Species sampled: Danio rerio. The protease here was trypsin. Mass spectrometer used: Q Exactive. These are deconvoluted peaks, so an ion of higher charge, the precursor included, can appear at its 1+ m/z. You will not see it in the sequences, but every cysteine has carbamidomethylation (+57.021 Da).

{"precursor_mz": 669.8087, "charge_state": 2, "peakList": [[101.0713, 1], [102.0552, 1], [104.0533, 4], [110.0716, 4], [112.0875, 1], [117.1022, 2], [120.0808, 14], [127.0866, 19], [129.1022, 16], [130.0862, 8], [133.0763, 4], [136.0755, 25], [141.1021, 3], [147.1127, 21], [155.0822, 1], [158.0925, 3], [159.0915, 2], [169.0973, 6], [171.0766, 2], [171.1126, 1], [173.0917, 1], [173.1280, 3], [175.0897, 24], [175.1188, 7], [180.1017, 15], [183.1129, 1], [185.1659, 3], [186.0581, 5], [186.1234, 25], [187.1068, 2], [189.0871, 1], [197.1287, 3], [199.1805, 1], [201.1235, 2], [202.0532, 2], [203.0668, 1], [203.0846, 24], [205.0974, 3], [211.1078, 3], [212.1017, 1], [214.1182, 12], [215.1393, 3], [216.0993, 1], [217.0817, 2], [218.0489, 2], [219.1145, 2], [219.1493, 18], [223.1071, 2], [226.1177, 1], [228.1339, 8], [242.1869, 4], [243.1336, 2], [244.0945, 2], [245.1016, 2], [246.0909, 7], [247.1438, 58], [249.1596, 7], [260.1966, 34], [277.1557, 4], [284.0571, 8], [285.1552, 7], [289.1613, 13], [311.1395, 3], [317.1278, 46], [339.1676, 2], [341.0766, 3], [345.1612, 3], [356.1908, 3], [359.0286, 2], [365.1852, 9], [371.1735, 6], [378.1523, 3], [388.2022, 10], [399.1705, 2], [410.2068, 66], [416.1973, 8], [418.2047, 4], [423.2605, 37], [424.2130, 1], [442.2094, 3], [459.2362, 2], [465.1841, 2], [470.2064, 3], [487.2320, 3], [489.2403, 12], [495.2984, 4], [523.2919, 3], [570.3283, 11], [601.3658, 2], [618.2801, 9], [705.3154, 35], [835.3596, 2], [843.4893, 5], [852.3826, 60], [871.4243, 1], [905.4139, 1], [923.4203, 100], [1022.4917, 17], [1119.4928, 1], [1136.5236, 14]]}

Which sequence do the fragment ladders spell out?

The uncharged mass of the precursor at m/z 669.8087 (2+) is 1337.603 Da.

Take water plus a proton (19.018) as the start and read the y series from the C-terminus:
y1 175.1188: +156.1010 = R
y 289.1613: +114.0425 = a mass that would fit N, or G + G
y 418.2047: +129.0434 = E
y 489.2403: +71.0356 = A
y 618.2801: +129.0398 = E
y 705.3154: +87.0353 = S
y 852.3826: +147.0672 = F
y 923.4203: +71.0377 = A
y 1022.4917: +99.0714 = V
y 1136.5236: +114.0319 = N
From the last y ion up to MH+: 202.09 = a gap that could be A + M, or T + T

b series, reading in from the N-terminus, initial value a proton (1.007):
b2 203.0846: +202.0773 = a gap that could be A + M, or D + S, or T + T
b3 317.1278: +114.0432 = N
b4 416.1973: +99.0695 = V
b5 487.2320: +71.0347 = A

Sequence with mass gaps: <gap 202.0773>NVAFSEAE<gap 114.0425>R.

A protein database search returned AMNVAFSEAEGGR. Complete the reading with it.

The gap of 202.0773 is AM, calculated 202.078.
The gap of 114.0425 is GG, calculated 114.043.
Its calculated mass is 1337.603 Da, and the precursor gives 1337.603.

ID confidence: firm, 99%
Marked peaks:
102.0552 → immonium E
104.0533 → immonium M
112.0875 → immonium R-NH3
120.0808 → immonium F
158.0925 → y1-NH3
171.1126 → int. VA
175.0897 → a2
175.1188 → y1
186.1234 → int. NV-CO
189.0871 → int. SE-CO
203.0846 → b2
214.1182 → int. NV
217.0817 → int. SE
219.1145 → int. AF
244.0945 → int. EGG
246.0909 → int. MN
285.1552 → int. NVA
289.1613 → y3
317.1278 → b3
345.1612 → int. MNV
388.2022 → a4
399.1705 → b4-NH3
416.1973 → b4
418.2047 → y4
459.2362 → a5
470.2064 → b5-NH3
487.2320 → b5
489.2403 → y5
618.2801 → y6
705.3154 → y7
835.3596 → y8-NH3
852.3826 → y8
905.4139 → y9-H2O
923.4203 → y9
1022.4917 → y10
1136.5236 → y11